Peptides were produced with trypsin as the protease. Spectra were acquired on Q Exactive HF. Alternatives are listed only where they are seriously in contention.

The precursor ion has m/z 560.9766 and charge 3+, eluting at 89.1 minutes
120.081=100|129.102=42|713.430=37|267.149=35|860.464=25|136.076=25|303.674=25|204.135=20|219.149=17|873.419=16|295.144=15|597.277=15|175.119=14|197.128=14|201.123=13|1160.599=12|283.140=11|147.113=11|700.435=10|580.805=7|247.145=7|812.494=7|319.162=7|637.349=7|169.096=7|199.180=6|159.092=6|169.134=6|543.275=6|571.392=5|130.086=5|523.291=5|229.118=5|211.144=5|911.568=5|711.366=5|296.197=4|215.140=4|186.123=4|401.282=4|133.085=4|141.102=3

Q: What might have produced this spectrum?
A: FFILDGKC[+57.0215]EAVLLR
P(correct): 0.99

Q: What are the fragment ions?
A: imm. F 120.081, y1 175.119, internal GK 186.123, internal LD-CO 201.123, internal LD 229.118, a2 267.149, b2 295.144, y3 401.282, y9++ 523.291, y5 571.392, y10++ 580.805, y11++ 637.349, y6 700.435, y7 860.464, y10 1160.599

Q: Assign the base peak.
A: At m/z 120.081 the ion is imm. F, which denotes the immonium ion of phenylalanine.

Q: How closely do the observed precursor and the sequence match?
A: m/z (calc) = 560.9762; error = +0.6 ppm.

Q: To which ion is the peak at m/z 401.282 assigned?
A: m/z 401.282 corresponds to y3, i.e. the last 3 residues (LLR), charge 1+.

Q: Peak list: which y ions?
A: y1, y3, y5, y6, y7, y9, y10 and y11.